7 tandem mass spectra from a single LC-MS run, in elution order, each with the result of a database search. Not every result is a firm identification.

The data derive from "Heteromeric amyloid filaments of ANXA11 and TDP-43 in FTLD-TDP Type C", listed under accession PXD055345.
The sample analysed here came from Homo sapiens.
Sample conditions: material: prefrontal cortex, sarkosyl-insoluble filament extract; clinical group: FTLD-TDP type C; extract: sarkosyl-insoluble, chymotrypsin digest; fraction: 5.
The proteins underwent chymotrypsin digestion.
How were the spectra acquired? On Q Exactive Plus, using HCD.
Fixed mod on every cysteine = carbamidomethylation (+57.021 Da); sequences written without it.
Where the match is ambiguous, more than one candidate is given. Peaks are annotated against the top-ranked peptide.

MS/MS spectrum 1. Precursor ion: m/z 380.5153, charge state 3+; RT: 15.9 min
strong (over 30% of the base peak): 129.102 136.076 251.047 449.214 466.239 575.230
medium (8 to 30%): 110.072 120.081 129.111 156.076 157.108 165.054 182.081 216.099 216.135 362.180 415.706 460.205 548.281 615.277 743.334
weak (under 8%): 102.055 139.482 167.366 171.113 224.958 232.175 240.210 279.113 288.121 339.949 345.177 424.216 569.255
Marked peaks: 136.076 (imm. Y), 449.214 (y3-NH3), 466.239 (y3), 575.230 (b5), 216.135 (b2), 548.281 (y4-NH3), 182.081 (y1), 460.205 (b4), 415.706 (b7++), 288.121 (b5++), 279.113 (b5-H2O++), 102.055 (imm. E), 345.177 (b3)
Candidate: SKEDDVRQY [98%]
Organism: Homo sapiens; Order not shown by the fragments: S1-K2

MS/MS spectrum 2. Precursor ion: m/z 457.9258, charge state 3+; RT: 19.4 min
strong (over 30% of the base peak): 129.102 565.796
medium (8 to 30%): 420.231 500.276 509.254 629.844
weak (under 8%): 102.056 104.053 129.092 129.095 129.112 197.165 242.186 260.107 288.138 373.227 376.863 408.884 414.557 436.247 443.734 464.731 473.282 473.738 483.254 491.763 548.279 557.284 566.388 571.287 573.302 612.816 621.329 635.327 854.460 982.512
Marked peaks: 565.796 (y10++), 629.844 (y11++), 500.276 (y9++), 420.231 (y11+++), 621.329 (y11-NH3++), 242.186 (b2), 436.247 (y8++), 557.284 (y10-NH3++), 473.282 (y5), 104.053 (imm. M), 129.112 (imm. R), 854.460 (y8-NH3), 373.227 (b3), 260.107 (MQ internal), 491.763 (y9-NH3++), 982.512 (y9-NH3)
Candidate: LKMQNQRGGRAL [90%]
Organism: Homo sapiens; Order not shown by the fragments: N5-R7, G8-L12

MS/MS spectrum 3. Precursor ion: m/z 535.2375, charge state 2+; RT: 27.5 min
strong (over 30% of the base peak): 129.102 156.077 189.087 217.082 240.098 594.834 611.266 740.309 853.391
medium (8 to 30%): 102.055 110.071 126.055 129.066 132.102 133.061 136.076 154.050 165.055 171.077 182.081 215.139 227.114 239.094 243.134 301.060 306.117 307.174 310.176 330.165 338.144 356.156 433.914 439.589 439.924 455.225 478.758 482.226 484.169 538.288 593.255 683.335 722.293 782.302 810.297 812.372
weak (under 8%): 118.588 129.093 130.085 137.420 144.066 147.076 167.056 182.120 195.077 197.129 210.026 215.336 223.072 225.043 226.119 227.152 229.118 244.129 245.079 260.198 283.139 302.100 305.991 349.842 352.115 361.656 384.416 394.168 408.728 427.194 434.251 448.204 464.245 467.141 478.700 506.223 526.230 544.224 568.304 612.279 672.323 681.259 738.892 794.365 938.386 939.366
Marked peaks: 217.082 (b2), 189.087 (a2), 853.391 (y7), 740.309 (y6), 611.266 (y5), 482.226 (y4), 310.176 (y2), 722.293 (y6-H2O), 136.076 (imm. Y), 102.055 (imm. E), 330.165 (b3), 182.081 (y1), 593.255 (y5-H2O), 361.656 (y6-H2O++), 427.194 (y7++), 526.230 (parent-H2O++), 302.100 (EGD internal)
Candidate: SELEEGDKY [95%]
Organism: Homo sapiens; Order not shown by the fragments: S1-E2, G6-D7

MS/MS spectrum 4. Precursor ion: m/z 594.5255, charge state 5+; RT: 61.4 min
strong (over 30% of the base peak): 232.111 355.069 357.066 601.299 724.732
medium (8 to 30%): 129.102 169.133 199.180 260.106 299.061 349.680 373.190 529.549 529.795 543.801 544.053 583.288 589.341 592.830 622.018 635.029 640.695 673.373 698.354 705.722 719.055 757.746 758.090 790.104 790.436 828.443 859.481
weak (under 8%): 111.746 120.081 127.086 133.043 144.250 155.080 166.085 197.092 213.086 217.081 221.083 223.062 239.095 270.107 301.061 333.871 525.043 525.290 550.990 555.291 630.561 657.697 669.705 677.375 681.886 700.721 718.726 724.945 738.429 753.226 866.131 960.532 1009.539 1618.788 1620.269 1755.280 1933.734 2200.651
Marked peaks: 724.732 (y20+++), 232.111 (a2), 601.299 (b5), 260.106 (b2), 705.722 (y19+++), 790.436 (y22+++ iso1), 673.373 (y18+++), 698.354 (b6), 373.190 (b3), 828.443 (y23+++), 583.288 (b5-H2O), 790.104 (y22+++), 635.029 (y17+++), 859.481 (y15++), 757.746 (y21+++), 1009.539 (y18++), 120.081 (imm. F), 166.085 (y1), 127.086 (GP-CO internal), 681.886 (y12++), 738.429 (y13++), 866.131 (y24+++), 133.043 (a1), 270.107 (GPD internal), 155.080 (GP internal), 213.086 (DP internal)
Candidate: CVILDPVGPDGKNQLGQKRVVKGEKSF [99%]
Organism: Homo sapiens; Order not shown by the fragments: C1-V2, G11-K12, N13-Q14, G16-S26

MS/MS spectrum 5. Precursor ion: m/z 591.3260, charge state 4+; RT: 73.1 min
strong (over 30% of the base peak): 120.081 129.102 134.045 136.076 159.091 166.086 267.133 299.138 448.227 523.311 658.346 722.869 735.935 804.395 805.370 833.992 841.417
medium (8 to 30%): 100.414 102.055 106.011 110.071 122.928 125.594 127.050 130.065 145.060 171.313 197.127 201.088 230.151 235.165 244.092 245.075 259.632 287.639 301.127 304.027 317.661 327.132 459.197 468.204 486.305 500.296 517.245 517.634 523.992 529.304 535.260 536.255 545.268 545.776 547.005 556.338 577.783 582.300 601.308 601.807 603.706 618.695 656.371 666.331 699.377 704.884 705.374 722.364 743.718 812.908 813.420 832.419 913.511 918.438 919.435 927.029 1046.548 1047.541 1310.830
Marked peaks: 120.081 (imm. F), 166.086 (y1), 523.311 (b14+++), 833.992 (b15++), 267.133 (y2), 159.091 (imm. W), 735.935 (b13++), 102.055 (imm. E), 556.338 (b15+++), 656.371 (b17+++), 486.305 (b4), 927.029 (b16++), 230.151 (b2)
Candidate: TKQKTRTVKATLNPVWNETF [90%]
Organism: Homo sapiens; Order not shown by the fragments: T1-K2, Q3-K4, T5-N13

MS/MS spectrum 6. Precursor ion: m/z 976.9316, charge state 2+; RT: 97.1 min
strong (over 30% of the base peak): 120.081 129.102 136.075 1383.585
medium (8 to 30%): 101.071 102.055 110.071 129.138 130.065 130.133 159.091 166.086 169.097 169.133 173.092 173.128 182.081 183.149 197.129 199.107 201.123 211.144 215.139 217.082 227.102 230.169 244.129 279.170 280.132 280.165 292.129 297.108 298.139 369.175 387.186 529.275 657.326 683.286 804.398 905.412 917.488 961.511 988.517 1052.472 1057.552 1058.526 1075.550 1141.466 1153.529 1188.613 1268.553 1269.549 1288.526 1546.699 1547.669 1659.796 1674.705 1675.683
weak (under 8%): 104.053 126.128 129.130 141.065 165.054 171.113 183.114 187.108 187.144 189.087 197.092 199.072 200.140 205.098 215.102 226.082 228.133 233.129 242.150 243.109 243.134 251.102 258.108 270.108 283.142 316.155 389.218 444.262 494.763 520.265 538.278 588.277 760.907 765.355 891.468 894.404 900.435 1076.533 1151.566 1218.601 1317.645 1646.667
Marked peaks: 136.075 (imm. Y), 120.081 (imm. F), 1383.585 (b12), 298.139 (b3-H2O), 369.175 (b4-H2O), 1674.705 (b14), 101.071 (imm. Q), 279.170 (y2), 166.086 (y1), 905.412 (b8), 1052.472 (b9), 1269.549 (b11 iso1), 683.286 (b12-H2O++), 387.186 (b4), 1153.529 (b10), 1268.553 (b11), 187.108 (a2), 215.102 (b2), 197.092 (b2-H2O), 894.404 (b15++), 389.218 (y3-H2O)
Candidate: [+42.0106]-ATTATCTRFTDDYQLF [90%]
Organism: Homo sapiens; Order not shown by the fragments: A1-T2, T3-A4, T5-R8, Y13-Q14

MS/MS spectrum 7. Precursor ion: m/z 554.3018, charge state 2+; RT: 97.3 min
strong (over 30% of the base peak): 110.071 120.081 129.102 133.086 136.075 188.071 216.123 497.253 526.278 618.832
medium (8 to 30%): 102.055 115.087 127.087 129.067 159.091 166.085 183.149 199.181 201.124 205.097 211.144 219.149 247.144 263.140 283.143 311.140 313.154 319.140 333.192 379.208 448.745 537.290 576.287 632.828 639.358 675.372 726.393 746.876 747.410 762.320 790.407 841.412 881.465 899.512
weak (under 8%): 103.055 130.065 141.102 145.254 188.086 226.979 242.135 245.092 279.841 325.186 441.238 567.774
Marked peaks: nothing assigned
Candidate: none found